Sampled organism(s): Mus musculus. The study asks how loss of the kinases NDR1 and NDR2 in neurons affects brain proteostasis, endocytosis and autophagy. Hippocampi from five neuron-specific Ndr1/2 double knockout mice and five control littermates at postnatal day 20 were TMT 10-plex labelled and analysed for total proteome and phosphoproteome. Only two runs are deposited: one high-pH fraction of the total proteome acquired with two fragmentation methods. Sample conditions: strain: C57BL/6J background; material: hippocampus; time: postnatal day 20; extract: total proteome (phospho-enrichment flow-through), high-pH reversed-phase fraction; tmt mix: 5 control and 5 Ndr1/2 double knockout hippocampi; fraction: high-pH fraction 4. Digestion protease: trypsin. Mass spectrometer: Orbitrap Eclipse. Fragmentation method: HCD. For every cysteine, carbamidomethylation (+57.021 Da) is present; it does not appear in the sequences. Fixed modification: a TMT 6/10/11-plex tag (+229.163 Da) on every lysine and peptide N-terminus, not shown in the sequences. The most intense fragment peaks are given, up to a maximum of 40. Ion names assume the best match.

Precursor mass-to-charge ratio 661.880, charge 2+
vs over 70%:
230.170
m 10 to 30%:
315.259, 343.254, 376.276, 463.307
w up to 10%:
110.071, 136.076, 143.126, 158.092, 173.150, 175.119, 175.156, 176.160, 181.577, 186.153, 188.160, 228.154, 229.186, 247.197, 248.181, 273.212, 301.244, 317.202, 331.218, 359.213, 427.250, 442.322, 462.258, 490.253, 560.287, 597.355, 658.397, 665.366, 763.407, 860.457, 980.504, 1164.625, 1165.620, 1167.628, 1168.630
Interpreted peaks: 230.170 -> whole tag; 315.259 -> a1; 343.254 -> b1; 376.276 -> y1; 442.322 -> b2; 463.307 -> y2; 658.397 -> b4; 665.366 -> y4; 860.457 -> b6; 980.504 -> y7
Assignment: IVTDSDSK, probability 99%
Modified residues: only the fixed ones | Elemental formula: C51[13C]8H101N11[15N]2O20 | Matched intensity: 58% | Bond coverage: 5 of 7 | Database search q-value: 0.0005 | Organism: Mus musculus | Neutral mass: 1321.745 Da